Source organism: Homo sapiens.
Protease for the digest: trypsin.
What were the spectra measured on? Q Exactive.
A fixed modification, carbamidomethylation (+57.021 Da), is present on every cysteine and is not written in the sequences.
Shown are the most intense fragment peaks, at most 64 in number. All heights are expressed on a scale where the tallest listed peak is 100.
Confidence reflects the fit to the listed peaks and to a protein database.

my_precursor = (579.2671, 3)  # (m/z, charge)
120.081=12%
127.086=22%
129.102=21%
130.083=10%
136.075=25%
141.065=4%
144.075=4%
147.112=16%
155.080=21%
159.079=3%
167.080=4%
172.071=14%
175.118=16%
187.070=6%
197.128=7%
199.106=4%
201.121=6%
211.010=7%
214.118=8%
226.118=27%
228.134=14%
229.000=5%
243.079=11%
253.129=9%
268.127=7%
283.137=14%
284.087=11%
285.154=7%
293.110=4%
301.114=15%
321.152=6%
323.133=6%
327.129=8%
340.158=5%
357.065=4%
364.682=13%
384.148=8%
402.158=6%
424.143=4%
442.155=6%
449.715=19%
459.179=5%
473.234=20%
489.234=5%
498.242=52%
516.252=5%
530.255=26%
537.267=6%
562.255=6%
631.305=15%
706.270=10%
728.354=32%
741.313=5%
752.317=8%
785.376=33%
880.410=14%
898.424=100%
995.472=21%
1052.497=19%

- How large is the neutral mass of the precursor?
  Evaluating 3 × (m/z − 1.00728) gives 1734.779 Da.

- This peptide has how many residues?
  Residues: 19.

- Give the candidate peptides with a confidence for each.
  NGETGPQGPP[Oxidation]GPTGPGGDK
Est. probability: 0.90

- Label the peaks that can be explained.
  [(898.424, "y10"), (498.242, "y11 2+"), (785.376, "y9"), (728.354, "y8"), (226.118, "int(PQ)"), (530.255, "y6"), (127.086, "int(GP-CO)"), (995.472, "y11"), (129.102, "y1-H2O"), (155.080, "int(GP)"), (473.234, "y5"), (1052.497, "y12"), (449.715, "y10 2+"), (147.112, "y1"), (301.114, "b3"), (631.305, "y7"), (283.137, "int(GPQ)"), (880.410, "y10-H2O"), (172.071, "b2"), (364.682, "y8 2+"), (284.087, "b3-NH3"), (327.129, "int(PGGD)"), (384.148, "b4-H2O"), (268.127, "int(GPP[Oxidation])"), (187.070, "int(GE)"), (402.158, "b4"), (442.155, "b5-NH3"), (741.313, "b8"), (340.158, "int(GPQG)"), (489.234, "y11-H2O 2+"), (459.179, "b5"), (144.075, "a2"), (199.106, "int(PT)")]

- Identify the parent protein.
  Collagen alpha-1(III) chain (COL3A1, P02461), residues 611 to 629.

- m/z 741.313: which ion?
  m/z 741.313 is identified as b8, representing the first 8 residues (NGETGPQG), charge 1+.